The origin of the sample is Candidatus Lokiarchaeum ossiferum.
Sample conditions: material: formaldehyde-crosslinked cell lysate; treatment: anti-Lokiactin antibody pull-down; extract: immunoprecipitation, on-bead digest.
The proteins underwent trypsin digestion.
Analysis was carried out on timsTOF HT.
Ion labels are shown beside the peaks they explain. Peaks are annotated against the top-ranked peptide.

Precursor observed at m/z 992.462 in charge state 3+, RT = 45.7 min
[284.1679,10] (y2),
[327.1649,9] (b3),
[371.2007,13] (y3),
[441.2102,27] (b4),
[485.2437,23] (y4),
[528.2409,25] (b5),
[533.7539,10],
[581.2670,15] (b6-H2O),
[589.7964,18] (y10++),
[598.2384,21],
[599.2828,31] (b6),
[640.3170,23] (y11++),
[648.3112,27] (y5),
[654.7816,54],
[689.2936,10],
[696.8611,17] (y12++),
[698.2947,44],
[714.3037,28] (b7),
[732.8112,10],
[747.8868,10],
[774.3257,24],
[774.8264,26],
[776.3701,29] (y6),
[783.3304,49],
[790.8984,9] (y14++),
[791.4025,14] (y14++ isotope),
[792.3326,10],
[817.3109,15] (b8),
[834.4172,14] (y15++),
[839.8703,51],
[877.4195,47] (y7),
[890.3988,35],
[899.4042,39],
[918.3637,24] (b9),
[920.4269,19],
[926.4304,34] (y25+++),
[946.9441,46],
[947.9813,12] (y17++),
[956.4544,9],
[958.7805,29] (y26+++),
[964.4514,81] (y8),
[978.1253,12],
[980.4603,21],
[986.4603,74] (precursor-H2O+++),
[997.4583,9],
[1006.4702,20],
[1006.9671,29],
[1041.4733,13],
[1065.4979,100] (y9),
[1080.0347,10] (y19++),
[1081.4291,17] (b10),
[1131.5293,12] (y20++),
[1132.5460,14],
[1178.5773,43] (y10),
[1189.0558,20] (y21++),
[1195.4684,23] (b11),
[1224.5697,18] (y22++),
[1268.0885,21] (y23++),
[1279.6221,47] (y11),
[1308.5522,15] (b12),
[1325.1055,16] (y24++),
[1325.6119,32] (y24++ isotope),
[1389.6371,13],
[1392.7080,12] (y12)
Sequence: TPQNSADCTYNLSSTLTLTSTQYNSHK (about even, 50%) or PTQNSADCTYNLSSTLTLTSTQYNSHK (about even, 45%)
Measured neutral mass: 2974.364 Da